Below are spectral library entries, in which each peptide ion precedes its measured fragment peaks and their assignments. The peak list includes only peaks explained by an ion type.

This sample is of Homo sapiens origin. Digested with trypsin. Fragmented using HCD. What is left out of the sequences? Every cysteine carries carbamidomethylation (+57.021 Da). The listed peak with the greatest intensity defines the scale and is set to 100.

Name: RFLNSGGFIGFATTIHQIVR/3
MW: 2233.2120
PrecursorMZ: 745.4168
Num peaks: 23
110.072 13 H immonium
120.082 100 F immonium
175.120 20 y1
177.103 6 internal-GF-CO
205.099 7 internal-GF
326.699 16 y5²⁺
484.294 10 y8²⁺
515.332 12 y4
519.809 6 y9²⁺
525.285 9 b10²⁺
621.856 7 y11²⁺
652.392 29 y5
732.381 17 b7
739.411 6 precursor-H2O³⁺
765.478 12 y6
851.457 9 b16-H2O²⁺
866.525 15 y7
879.450 35 b8
967.576 24 y8
992.535 10 b9
1038.614 18 y9
1049.555 29 b10
1242.699 14 y11
Confidence: confident, 99%

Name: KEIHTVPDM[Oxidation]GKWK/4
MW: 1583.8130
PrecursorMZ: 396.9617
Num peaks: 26
110.072 33 H immonium
129.103 58 y1-H2O
147.113 16 y1
159.092 20 W immonium
213.088 41 internal-PD
246.135 21 b4-NH3²⁺
296.167 14 b5-H2O²⁺
296.660 24 b5-NH3²⁺
333.189 22 y2
372.203 34 internal-GKW
392.707 27 precursor-NH3⁴⁺
392.956 24 precursor-NH3⁴⁺ isotope
407.218 37 y7-CH4SO²⁺
430.211 15 y7-H2O²⁺
439.217 100 y7²⁺
443.229 18 y11³⁺
481.242 16 internal-EIHT
491.264 15 b4-NH3
518.311 30 y4
591.329 14 b5-H2O
592.314 14 b5-NH3
601.350 15 y5-CH4SO
665.345 15 y5
716.375 19 y6-CH4SO
780.372 20 y6
877.429 17 y7
Confidence: confident, 99%

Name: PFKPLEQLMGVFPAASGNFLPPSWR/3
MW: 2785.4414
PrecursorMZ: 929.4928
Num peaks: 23
120.082 41 F immonium
169.098 14 internal-PA
175.120 10 y1
183.150 12 internal-PL-CO
211.145 16 internal-PL
217.136 13 a2
240.135 11 internal-PAA
245.130 13 b2
321.673 15 y5²⁺
373.227 11 b3
545.285 13 y4
625.307 9 y5-NH3
642.338 100 y5
700.360 17 y13²⁺
755.422 21 y6
902.501 9 y7
1016.534 12 y8
1073.555 17 y9
1160.589 19 y10
1231.626 15 y11
1240.681 18 b11
1387.749 17 b12
1399.719 30 y13
Confidence: confident, 99%

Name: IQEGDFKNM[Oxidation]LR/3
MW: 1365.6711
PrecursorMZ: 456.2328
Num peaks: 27
120.081 37 F immonium
175.120 23 y1
225.124 17 b2-NH3
242.151 33 b2
276.171 10 internal-FK
288.204 9 y2
339.193 10 y5²⁺
371.240 11 y3-CH4SO
380.729 25 y6-CH4SO²⁺
412.727 68 y6²⁺
435.239 10 y3
466.751 12 y8-CH4SO²⁺
485.285 46 y4-CH4SO
498.752 28 y8²⁺
531.275 26 y4-H2O
549.283 59 y4
554.268 37 y9-H2O²⁺
563.273 60 y9²⁺
613.379 19 y5-CH4SO
618.297 45 y10-H2O²⁺
618.792 100 y10-NH3²⁺
627.304 19 y10²⁺
677.377 22 y5
760.449 9 y6-CH4SO
824.443 10 y6
932.492 9 y8-CH4SO
996.500 11 y8
Confidence: confident, 99%